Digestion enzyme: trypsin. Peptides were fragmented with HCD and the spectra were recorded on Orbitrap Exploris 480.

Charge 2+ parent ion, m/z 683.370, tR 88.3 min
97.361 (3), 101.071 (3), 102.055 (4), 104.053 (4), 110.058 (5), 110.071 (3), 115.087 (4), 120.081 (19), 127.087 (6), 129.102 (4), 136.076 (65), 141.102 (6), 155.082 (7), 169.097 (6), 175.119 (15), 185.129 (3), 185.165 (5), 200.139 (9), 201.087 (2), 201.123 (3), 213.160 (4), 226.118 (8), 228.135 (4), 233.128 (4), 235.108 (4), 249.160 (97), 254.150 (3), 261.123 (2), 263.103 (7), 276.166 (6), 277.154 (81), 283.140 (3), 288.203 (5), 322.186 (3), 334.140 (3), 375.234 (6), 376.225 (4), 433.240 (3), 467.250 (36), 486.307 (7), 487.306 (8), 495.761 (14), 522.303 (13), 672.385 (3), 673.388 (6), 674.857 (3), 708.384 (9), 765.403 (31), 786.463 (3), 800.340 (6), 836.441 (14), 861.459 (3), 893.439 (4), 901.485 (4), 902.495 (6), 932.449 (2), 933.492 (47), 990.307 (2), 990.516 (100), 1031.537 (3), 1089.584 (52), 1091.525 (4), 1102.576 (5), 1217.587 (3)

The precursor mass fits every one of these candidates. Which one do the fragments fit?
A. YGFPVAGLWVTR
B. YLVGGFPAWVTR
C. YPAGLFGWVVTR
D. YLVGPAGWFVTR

D
The number of matched b and y ions is 3 for A, 11 for B, 4 for C and 15 for D.

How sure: 0.99
Annotation:
m/z 175.119: y1 +R
m/z 276.166: y2 +T
m/z 375.234: y3 +V
m/z 522.303: y4 +F
m/z 708.384: y5 +W
m/z 765.403: y6 +G
m/z 836.441: y7 +A
m/z 933.492: y8 +P
m/z 467.250: y8^2
m/z 990.516: y9 +G
m/z 495.761: y9^2
m/z 1089.584: y10 +V
m/z 277.154: b2 +YL
m/z 376.225: b3 +V
m/z 433.240: b4 +G
m/z 249.160: a2
m/z 674.857: precursor-NH3^2
m/z 127.087: int. GP-CO
m/z 141.102: int. PA-CO
m/z 155.082: int. GP
m/z 169.097: int. PA
m/z 185.165: int. LV-CO
m/z 201.123: int. VT
m/z 213.160: int. LV
m/z 226.118: int. GPA
m/z 254.150: int. VGP
m/z 283.140: int. GPAG
m/z 120.081: immonium F
m/z 136.076: immonium Y